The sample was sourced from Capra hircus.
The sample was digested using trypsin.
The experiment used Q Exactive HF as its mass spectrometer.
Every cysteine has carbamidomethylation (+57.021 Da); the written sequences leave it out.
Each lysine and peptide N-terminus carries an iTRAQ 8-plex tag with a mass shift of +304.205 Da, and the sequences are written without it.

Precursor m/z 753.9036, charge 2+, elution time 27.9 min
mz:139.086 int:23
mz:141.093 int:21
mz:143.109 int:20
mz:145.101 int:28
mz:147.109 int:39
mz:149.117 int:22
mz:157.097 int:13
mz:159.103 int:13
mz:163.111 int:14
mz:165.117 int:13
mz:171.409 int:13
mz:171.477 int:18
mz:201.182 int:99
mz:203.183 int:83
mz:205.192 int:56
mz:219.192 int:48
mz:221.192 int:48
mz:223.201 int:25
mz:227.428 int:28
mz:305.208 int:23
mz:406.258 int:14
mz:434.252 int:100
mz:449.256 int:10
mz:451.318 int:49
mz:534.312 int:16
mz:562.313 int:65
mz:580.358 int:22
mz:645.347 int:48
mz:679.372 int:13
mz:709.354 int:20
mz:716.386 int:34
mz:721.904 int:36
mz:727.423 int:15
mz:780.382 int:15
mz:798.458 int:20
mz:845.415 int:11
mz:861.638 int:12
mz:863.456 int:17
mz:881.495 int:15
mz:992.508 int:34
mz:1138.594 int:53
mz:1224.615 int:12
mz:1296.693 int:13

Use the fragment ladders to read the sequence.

The precursor sits at m/z 753.9036 with charge 2+, so the neutral mass is 1505.793 Da.

y ladder (C-terminus first), start = water + proton (19.018):
y1 451.318: +432.300 = K(+304.21)
y2 580.358: +129.040 = E
y3 727.423: +147.065 = F
y4 798.458: +71.035 = A
Step from the last y ion to MH+: 708.34 = unidentified residues

b ladder (N-terminus first), start = proton (1.007):
b1 434.252: +433.245 = E with the terminal +304.21
b2 562.313: +128.061 = Q
b3 709.354: +147.041 = M(+15.99)
b4 780.382: +71.028 = A
Spacing between the final b ion and MH+ minus water: 708.41 = unidentified residues

Peptide matched to the spectrum: EQM[+15.9949]AFEK, computed mass 1505.801 Da.

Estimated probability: 0.99
Identified fragments: {"whole tag": 305.208, "a1": 406.258, "b1": 434.252, "y1": 451.318, "a2": 534.312, "b2": 562.313, "y2": 580.358, "b3-CH4SO": 645.347, "b3": 709.354, "b4-CH4SO": 716.386, "precursor-CH4SO 2+": 721.904, "y3": 727.423, "b4": 780.382, "y4": 798.458, "b5-CH4SO": 863.456, "y5-CH4SO": 881.495}